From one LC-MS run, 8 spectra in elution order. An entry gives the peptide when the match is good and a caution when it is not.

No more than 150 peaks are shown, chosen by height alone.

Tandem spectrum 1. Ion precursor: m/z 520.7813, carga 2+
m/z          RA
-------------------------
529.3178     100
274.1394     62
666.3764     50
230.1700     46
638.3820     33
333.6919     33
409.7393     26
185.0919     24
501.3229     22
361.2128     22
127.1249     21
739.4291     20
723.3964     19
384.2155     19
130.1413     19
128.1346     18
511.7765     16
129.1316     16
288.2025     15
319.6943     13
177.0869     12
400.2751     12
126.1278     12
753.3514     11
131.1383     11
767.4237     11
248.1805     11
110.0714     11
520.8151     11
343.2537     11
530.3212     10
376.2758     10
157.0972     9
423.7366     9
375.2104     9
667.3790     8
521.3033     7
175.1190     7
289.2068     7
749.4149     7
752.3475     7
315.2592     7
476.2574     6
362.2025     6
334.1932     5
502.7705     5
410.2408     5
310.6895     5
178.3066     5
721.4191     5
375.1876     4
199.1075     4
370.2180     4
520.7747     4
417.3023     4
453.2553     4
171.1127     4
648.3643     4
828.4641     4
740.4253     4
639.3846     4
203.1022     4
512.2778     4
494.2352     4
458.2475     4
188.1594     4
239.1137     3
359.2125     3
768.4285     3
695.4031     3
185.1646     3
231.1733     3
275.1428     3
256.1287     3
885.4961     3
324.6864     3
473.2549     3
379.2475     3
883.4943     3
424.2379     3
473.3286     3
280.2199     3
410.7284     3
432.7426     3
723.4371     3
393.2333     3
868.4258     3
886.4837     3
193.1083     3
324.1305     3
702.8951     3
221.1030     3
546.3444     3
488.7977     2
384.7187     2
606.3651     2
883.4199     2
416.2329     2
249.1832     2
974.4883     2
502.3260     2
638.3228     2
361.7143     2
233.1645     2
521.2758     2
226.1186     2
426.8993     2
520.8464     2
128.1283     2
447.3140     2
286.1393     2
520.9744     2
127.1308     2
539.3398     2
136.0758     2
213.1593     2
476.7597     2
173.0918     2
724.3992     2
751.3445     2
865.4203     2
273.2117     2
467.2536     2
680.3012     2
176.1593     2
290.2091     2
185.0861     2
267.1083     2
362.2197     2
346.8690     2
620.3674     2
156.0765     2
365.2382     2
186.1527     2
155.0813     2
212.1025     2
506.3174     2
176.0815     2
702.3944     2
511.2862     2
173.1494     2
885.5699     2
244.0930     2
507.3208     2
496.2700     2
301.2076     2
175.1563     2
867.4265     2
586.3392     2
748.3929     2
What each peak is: 177.09: y2, 274.14: y3, 375.19: y4, 343.25: b1, 400.28: b2, 529.32: b3, 666.38: b4, 333.69: b4²⁺, 767.42: b5, 384.22: b5²⁺, 432.74: b6²⁺, 476.26: b7²⁺, 256.13: y3-H2O, 494.24: y5-H2O, 680.30: y7-H2O, 648.36: b4-H2O, 324.69: b4-H2O²⁺, 749.41: b5-H2O, 375.21: b5-H2O²⁺, 423.74: b6-H2O²⁺, 467.25: b7-H2O²⁺, 315.26: a1, 501.32: a3, 638.38: a4, 739.43: a5, 511.78: precursor-H2O²⁺, 157.10: PS-CO internal, 171.11: TP-CO internal, 185.09: PS internal, 199.11: TP internal, 221.10: HT-H2O internal, 239.11: HT internal, 267.11: EH internal, 286.14: TPS internal, 324.13: GEH internal, 110.07: immonium H, 230.17: intact tag, 126.13: tag reporter, 127.12: tag reporter, 127.13: tag reporter, 128.13: tag reporter, 128.13: tag reporter, 129.13: tag reporter, 130.14: tag reporter, 131.14: tag reporter, 231.17: intact tag 13C, 275.14: y3 13C, 334.19: b4²⁺ 13C, 384.72: b5²⁺ 13C, 424.24: b6-H2O²⁺ 13C, 476.76: b7²⁺ 13C, 502.33: a3 13C, 512.28: precursor-H2O²⁺ 13C, 530.32: b3 13C, 639.38: a4 13C, 667.38: b4 13C, 768.43: b5 13C
Assignment: [TMT6plex]-IGEHTPSA 99%
Mods: a TMT 6/10/11-plex tag on the N-terminus | Theoretical neutral mass: 1039.5501 Da | Matched intensity: 66% | Cleavages seen: 7 of 7 | Protein's organism: Mus musculus | Peptide ends: one end was not made by the enzyme | Stretches of unproven order: none

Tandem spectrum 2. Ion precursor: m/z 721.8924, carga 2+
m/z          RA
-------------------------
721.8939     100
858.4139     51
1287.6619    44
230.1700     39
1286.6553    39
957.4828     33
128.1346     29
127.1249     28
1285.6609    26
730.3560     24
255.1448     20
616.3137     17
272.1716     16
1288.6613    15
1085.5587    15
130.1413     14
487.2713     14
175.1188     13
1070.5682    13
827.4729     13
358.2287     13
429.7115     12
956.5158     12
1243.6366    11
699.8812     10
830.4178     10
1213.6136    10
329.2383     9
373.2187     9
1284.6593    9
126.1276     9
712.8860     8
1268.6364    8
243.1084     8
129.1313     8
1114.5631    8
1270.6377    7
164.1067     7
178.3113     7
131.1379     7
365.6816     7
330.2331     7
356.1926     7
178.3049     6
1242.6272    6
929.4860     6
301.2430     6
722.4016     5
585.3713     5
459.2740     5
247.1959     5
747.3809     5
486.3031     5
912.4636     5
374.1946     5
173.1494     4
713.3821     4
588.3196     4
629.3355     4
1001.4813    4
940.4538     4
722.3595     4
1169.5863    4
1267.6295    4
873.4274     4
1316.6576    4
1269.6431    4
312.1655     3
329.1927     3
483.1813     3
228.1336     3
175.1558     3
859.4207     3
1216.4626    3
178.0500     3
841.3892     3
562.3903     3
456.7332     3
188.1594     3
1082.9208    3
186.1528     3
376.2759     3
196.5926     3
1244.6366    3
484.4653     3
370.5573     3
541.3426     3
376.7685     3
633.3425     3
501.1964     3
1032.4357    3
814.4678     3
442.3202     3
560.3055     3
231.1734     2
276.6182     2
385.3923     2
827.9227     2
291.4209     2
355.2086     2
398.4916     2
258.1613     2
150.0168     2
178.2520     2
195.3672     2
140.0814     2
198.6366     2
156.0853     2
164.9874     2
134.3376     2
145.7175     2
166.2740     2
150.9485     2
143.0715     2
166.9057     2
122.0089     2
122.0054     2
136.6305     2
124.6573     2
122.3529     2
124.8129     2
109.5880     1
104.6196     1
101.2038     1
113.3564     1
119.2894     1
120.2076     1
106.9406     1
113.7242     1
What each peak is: 175.12: y1, 272.17: y2, 373.22: y3, 486.30: y4, 585.37: y5, 827.47: y7, 956.52: y8, 1085.56: y9, 358.23: b1, 487.27: b2, 616.31: b3, 730.36: b4, 858.41: b5, 957.48: b6, 1070.57: b7, 255.14: y2-NH3, 355.21: y3-H2O, 356.19: y3-NH3, 841.39: b5-NH3, 940.45: b6-NH3, 330.23: a1, 459.27: a2, 588.32: a3, 830.42: a5, 929.49: a6, 712.89: precursor-H2O²⁺, 721.89: precursor²⁺, 228.13: QV internal, 243.11: NQ internal, 501.20: EENQ internal, 230.17: intact tag, 126.13: tag reporter, 127.12: tag reporter, 128.13: tag reporter, 129.13: tag reporter, 130.14: tag reporter, 131.14: tag reporter, 231.17: intact tag 13C, 713.38: precursor-H2O²⁺ 13C, 722.40: precursor²⁺ 13C, 859.42: b5 13C
Assignment: [TMT6plex]-QEENQVITPR 99%
Mods: a TMT 6/10/11-plex tag on the N-terminus | Theoretical neutral mass: 1441.7728 Da | Matched intensity: 58% | Cleavages seen: 9 of 9 | Protein's organism: Mus musculus | Peptide ends: one end was not made by the enzyme | Stretches of unproven order: none

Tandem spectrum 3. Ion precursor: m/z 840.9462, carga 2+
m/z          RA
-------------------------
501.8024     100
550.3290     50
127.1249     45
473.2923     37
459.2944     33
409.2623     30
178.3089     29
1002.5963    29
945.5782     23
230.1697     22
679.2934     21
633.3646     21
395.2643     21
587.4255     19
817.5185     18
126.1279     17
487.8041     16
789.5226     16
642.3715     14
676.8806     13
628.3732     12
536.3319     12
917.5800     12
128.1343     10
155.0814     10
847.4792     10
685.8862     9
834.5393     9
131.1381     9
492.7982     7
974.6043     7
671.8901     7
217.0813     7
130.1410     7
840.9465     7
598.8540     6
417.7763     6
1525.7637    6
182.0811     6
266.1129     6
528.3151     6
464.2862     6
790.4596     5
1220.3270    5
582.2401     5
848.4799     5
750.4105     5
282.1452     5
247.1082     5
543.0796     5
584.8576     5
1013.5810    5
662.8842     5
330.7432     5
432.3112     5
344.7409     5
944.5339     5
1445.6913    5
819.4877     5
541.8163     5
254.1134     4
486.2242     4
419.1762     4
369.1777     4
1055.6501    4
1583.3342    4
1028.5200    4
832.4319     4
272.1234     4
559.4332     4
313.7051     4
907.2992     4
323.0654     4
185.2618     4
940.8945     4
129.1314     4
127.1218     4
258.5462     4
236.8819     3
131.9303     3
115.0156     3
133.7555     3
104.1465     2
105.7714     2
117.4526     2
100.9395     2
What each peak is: 182.08: y1, 582.24: y5, 679.29: y6, 587.43: b1, 817.52: b3, 945.58: b4, 1002.60: b5, 501.80: b5²⁺, 550.33: b6²⁺, 598.85: b7²⁺, 642.37: b8²⁺, 685.89: b9²⁺, 750.41: b10²⁺, 492.80: b5-H2O²⁺, 541.82: b6-NH3²⁺, 633.36: b8-H2O²⁺, 676.88: b9-H2O²⁺, 559.43: a1, 789.52: a3, 917.58: a4, 974.60: a5, 832.43: precursor-NH3²⁺, 840.95: precursor²⁺, 155.08: GP internal, 217.08: SE internal, 254.11: PSS-H2O internal, 272.12: PSS internal, 282.15: PPS internal, 369.18: PPSS internal, 230.17: intact tag, 126.13: tag reporter, 127.12: tag reporter, 127.12: tag reporter, 128.13: tag reporter, 129.13: tag reporter, 130.14: tag reporter, 131.14: tag reporter
Assignment: [TMT6plex]-K[TMT6plex]TEQGPPSSEY 99%
Mods: a TMT 6/10/11-plex tag on the N-terminus and a TMT 6/10/11-plex tag on K1 | Theoretical neutral mass: 1679.8772 Da | Matched intensity: 59% | Cleavages seen: 9 of 10 | Protein's organism: Mus musculus | Peptide ends: one end was not made by the enzyme | Stretches of unproven order: T2-E3

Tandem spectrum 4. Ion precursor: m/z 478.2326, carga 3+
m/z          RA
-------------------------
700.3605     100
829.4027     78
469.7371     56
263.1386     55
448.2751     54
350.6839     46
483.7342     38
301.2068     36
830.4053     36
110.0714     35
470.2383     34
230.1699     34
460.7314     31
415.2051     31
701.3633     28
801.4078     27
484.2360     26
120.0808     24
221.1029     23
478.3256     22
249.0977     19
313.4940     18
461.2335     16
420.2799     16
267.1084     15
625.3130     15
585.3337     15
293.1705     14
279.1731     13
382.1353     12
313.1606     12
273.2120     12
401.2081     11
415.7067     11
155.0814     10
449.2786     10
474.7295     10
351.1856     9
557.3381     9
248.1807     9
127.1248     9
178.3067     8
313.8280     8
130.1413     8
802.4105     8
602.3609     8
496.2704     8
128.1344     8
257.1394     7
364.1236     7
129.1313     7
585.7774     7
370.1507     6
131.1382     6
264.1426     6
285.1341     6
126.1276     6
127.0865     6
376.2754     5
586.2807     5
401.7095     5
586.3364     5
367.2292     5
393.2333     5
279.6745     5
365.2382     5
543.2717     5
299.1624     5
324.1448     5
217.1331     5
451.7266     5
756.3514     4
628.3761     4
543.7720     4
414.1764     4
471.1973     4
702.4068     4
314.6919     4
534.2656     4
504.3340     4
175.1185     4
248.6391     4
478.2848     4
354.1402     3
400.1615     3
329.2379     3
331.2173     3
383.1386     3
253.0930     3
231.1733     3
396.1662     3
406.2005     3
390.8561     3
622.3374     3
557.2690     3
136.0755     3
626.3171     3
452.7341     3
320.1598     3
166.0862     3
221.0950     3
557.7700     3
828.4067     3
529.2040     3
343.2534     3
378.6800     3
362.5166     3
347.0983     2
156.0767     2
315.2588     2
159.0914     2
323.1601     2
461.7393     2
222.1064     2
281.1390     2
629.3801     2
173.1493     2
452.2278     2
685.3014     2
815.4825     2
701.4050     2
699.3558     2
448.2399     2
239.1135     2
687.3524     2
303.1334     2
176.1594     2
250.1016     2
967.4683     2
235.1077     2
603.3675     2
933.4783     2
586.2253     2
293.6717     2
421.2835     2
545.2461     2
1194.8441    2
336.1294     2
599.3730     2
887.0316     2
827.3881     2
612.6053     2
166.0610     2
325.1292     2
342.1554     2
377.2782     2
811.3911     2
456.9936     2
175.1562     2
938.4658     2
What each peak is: 166.09: y1, 263.14: y2, 320.16: y3, 301.21: b1, 448.28: b2, 585.33: b3, 293.17: b3²⁺, 700.36: b4, 350.68: b4²⁺, 829.40: b5, 415.21: b5²⁺, 483.73: b6²⁺, 557.27: b7²⁺, 585.78: b8²⁺, 811.39: b5-H2O, 406.20: b5-H2O²⁺, 474.73: b6-H2O²⁺, 273.21: a1, 420.28: a2, 557.34: a3, 801.41: a5, 127.09: GP-CO internal, 155.08: GP internal, 239.11: EH-CO internal, 249.10: EH-H2O internal, 253.09: HD internal, 257.14: FH-CO internal, 267.11: EH internal, 285.13: FH internal, 342.16: HFG internal, 364.12: HDE-H2O internal, 382.14: HDE internal, 396.17: EHF-H2O internal, 400.16: FHD internal, 414.18: EHF internal, 471.20: EHFG internal, 529.20: FHDE internal, 110.07: immonium H, 120.08: immonium F, 230.17: intact tag, 126.13: tag reporter, 127.12: tag reporter, 128.13: tag reporter, 129.13: tag reporter, 130.14: tag reporter, 131.14: tag reporter, 231.17: intact tag 13C, 250.10: EH-H2O internal 13C, 264.14: y2 13C, 293.67: b3²⁺ 13C, 351.19: b4²⁺ 13C, 383.14: HDE internal 13C, 415.71: b5²⁺ 13C, 421.28: a2 13C, 449.28: b2 13C, 484.24: b6²⁺ 13C, 557.77: b7²⁺ 13C, 586.28: b8²⁺ 13C, 701.36: b4 13C, 802.41: a5 13C, 830.41: b5 13C
Assignment: [TMT6plex]-AFHDEHFGPF 99%
Mods: a TMT 6/10/11-plex tag on the N-terminus | Theoretical neutral mass: 1431.6774 Da | Matched intensity: 65% | Cleavages seen: 9 of 9 | Protein's organism: Mus musculus | Peptide ends: one end was not made by the enzyme | Stretches of unproven order: none

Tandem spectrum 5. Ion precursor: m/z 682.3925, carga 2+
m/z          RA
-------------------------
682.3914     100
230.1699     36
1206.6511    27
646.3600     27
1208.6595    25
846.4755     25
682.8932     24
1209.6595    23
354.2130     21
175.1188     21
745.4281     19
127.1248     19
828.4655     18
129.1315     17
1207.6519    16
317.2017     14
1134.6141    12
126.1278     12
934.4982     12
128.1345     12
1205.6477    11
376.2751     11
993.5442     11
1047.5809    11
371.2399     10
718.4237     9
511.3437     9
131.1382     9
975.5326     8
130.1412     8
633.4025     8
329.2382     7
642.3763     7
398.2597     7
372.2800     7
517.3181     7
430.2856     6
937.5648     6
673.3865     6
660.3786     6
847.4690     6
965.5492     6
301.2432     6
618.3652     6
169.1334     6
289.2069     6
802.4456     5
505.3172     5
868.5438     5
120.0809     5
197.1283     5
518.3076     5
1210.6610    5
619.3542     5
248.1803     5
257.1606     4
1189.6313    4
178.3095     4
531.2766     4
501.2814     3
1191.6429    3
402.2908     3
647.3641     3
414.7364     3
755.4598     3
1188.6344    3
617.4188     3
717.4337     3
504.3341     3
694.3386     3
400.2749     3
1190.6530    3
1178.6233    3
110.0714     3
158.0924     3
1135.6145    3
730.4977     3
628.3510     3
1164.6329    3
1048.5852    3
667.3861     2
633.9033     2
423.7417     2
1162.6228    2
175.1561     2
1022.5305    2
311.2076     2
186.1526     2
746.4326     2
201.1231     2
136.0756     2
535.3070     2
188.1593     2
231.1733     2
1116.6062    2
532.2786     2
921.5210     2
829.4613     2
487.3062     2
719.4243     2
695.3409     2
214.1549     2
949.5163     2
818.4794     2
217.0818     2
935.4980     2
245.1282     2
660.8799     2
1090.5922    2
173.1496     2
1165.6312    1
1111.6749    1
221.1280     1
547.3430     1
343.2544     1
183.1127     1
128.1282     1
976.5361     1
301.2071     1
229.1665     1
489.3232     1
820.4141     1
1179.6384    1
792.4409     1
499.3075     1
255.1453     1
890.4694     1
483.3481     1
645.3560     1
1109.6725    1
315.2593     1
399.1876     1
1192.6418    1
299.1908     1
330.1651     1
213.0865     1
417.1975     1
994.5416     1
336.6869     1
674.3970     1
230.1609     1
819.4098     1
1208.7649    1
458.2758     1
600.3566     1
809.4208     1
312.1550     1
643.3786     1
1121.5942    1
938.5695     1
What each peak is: 175.12: y1, 371.24: y3, 518.31: y4, 619.35: y5, 718.42: y6, 934.50: y8, 1047.58: y9, 317.20: b1, 430.29: b2, 517.32: b3, 646.36: b4, 745.43: b5, 846.48: b6, 993.54: b7, 1090.59: b8, 158.09: y1-NH3, 257.16: y2-NH3, 354.21: y3-NH3, 501.28: y4-NH3, 499.31: b3-H2O, 628.35: b4-H2O, 828.47: b6-H2O, 975.53: b7-H2O, 289.21: a1, 402.29: a2, 489.32: a3, 618.37: a4, 717.43: a5, 818.48: a6, 965.55: a7, 673.39: precursor-H2O²⁺, 682.39: precursor²⁺, 169.13: PV-CO internal, 183.11: LS-H2O internal, 197.13: PV internal, 201.12: LS internal, 217.08: SE internal, 245.13: FP internal, 312.16: LSE-H2O internal, 330.17: LSE internal, 417.20: SEVT internal, 120.08: immonium F, 230.17: intact tag, 126.13: tag reporter, 127.12: tag reporter, 128.13: tag reporter, 128.13: tag reporter, 129.13: tag reporter, 130.14: tag reporter, 131.14: tag reporter, 231.17: intact tag 13C, 647.36: b4 13C, 682.89: precursor²⁺ 13C, 719.42: y6 13C, 746.43: b5 13C, 829.46: b6-H2O 13C, 935.50: y8 13C, 976.54: b7-H2O 13C, 994.54: b7 13C, 1048.59: y9 13C
Assignment: [TMT6plex]-SLSEVTFPVR 99%
Mods: a TMT 6/10/11-plex tag on the N-terminus | Theoretical neutral mass: 1362.7710 Da | Matched intensity: 61% | Cleavages seen: 9 of 9 | Protein's organism: Mus musculus | Peptide ends: one end was not made by the enzyme | Stretches of unproven order: none

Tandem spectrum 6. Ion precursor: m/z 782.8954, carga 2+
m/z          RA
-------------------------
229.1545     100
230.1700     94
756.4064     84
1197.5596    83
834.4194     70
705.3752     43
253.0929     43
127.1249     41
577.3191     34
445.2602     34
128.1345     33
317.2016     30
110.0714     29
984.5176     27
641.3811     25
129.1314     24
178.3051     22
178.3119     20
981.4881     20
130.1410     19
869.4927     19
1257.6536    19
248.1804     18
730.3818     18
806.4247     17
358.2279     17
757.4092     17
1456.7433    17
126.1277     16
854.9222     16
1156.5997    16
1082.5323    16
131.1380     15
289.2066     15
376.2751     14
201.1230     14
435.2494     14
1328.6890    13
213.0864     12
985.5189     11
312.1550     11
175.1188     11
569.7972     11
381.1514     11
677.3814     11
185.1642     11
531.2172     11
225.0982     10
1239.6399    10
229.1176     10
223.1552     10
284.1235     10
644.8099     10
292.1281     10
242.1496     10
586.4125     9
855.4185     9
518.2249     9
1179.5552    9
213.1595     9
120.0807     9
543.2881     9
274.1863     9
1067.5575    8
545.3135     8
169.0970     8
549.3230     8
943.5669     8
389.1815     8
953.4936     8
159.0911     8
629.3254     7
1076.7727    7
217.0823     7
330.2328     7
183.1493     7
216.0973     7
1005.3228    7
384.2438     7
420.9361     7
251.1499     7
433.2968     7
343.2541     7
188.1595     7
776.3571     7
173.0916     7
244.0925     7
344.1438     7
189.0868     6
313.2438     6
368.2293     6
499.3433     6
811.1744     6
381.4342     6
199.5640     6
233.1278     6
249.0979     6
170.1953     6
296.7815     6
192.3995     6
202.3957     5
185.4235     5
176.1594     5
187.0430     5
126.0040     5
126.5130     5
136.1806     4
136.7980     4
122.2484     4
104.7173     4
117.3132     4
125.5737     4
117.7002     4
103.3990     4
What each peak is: 368.23: y3, 317.20: b1, 577.32: b3, 705.38: b4, 834.42: b5, 981.49: b6, 1082.53: b7, 1197.56: b8, 213.16: y2-H2O, 1179.56: b8-H2O, 289.21: a1, 549.32: a3, 677.38: a4, 806.42: a5, 953.49: a6, 389.18: PYQ internal, 518.22: PYQE internal, 110.07: immonium H, 120.08: immonium F, 230.17: intact tag, 126.13: tag reporter, 127.12: tag reporter, 128.13: tag reporter, 129.13: tag reporter, 130.14: tag reporter, 131.14: tag reporter
Assignment: [TMT6plex]-SPYQEFTDHLV 99%
Mods: a TMT 6/10/11-plex tag on the N-terminus | Theoretical neutral mass: 1563.7772 Da | Matched intensity: 39% | Cleavages seen: 7 of 10 | Protein's organism: Mus musculus | Peptide ends: one end was not made by the enzyme | Stretches of unproven order: P2-Y3, H9-V11

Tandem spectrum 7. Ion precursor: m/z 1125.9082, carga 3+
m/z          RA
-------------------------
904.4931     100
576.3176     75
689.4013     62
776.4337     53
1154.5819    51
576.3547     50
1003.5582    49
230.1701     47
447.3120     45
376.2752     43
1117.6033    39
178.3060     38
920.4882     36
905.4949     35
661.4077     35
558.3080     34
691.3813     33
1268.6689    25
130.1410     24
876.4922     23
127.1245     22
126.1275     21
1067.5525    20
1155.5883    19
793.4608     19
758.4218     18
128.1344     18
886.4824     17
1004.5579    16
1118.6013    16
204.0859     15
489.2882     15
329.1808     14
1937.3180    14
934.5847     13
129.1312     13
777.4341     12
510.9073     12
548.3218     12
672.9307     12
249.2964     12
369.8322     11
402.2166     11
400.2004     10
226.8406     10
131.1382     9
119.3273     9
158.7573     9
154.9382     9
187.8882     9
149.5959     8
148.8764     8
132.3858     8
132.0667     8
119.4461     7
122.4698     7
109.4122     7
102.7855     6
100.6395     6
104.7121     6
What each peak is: 376.28: y1, 447.31: y2, 576.35: y3, 691.38: y4, 920.49: y6, 1067.55: y7, 1154.58: y8, 489.29: b3, 576.32: b4, 689.40: b5, 776.43: b6, 904.49: b7, 1003.56: b8, 1117.60: b9, 558.31: b4-H2O, 758.42: b6-H2O, 886.48: b7-H2O, 548.32: a4, 661.41: a5, 876.49: a7, 329.18: ISQ internal, 230.17: intact tag, 126.13: tag reporter, 127.12: tag reporter, 128.13: tag reporter, 129.13: tag reporter, 130.14: tag reporter, 131.14: tag reporter, 777.43: b6 13C, 905.49: b7 13C, 1004.56: b8 13C, 1118.60: b9 13C, 1155.59: y8 13C
Assignment: [TMT6plex]-GTTSISQVNLTYGGNEQQLSFTQDEAK[TMT6plex] at M+1 98%
Mods: a TMT 6/10/11-plex tag on the N-terminus and a TMT 6/10/11-plex tag on K27 | Theoretical neutral mass: 3373.7043 Da | Matched intensity: 78% | Cleavages seen: 14 of 26 | Protein's organism: Mus musculus | Stretches of unproven order: G1-T3, L10-L19, T22-Q23

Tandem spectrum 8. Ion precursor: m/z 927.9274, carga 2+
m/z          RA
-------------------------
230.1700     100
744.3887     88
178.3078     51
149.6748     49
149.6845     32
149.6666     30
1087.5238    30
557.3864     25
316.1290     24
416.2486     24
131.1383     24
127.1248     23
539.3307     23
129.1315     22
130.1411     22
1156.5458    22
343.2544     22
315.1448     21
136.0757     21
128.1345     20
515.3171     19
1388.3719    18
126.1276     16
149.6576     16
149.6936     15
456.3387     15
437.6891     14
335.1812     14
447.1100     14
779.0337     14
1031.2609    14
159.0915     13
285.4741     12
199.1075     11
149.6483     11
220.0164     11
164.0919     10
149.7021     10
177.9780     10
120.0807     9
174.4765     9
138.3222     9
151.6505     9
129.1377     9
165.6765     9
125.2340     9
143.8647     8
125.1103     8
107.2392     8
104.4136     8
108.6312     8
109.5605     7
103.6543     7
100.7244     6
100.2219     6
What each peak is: 416.25: b1, 515.32: b2, 744.39: b4, 1087.52: b7, 315.14: y2-H2O, 316.13: y2-NH3, 1156.55: b8-H2O, 136.08: immonium Y, 159.09: immonium W, 230.17: intact tag, 126.13: tag reporter, 127.12: tag reporter, 128.13: tag reporter, 129.13: tag reporter, 129.14: tag reporter, 130.14: tag reporter, 131.14: tag reporter
Assignment: [TMT6plex]-WVNDVEDSYGQQW 70%; alternatively anything else 30%

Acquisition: This sample is of Mus musculus origin. Experimental condition: material: jejunal tissue. The digest was prepared with trypsin. Instrument and fragmentation method: Orbitrap Fusion Lumos, HCD.